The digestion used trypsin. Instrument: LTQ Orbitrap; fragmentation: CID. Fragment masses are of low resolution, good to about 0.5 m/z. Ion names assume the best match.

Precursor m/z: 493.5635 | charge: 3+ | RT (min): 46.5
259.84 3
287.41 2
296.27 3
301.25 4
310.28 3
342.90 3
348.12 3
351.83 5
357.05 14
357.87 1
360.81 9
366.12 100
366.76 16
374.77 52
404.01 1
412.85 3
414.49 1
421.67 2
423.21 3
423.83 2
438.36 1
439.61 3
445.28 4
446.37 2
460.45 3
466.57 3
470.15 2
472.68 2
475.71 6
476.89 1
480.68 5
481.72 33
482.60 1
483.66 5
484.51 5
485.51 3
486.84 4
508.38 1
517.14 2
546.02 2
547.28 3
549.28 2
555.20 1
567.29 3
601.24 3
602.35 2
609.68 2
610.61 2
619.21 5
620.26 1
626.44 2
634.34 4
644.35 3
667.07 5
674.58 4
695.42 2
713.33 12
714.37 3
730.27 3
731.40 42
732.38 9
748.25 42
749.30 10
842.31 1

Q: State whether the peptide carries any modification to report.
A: No reportable modification.

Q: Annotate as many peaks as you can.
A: 547.28 y(5); 634.34 y(6); 731.40 y(7); 366.12 y(7)++; 619.21 b(6); 748.25 b(7); 374.77 b(7)++; 423.21 b(8)++; 713.33 y(7)-H2O; 357.05 y(7)-H2O++; 601.24 b(6)-H2O; 620.26 b(6) 13C; 714.37 y(7)-H2O 13C; 732.38 y(7) 13C; 749.30 b(7) 13C

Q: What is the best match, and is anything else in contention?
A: SGHSSYEPSTGLEK
Estimated probability: 99%

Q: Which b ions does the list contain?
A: b6, b7 and b8.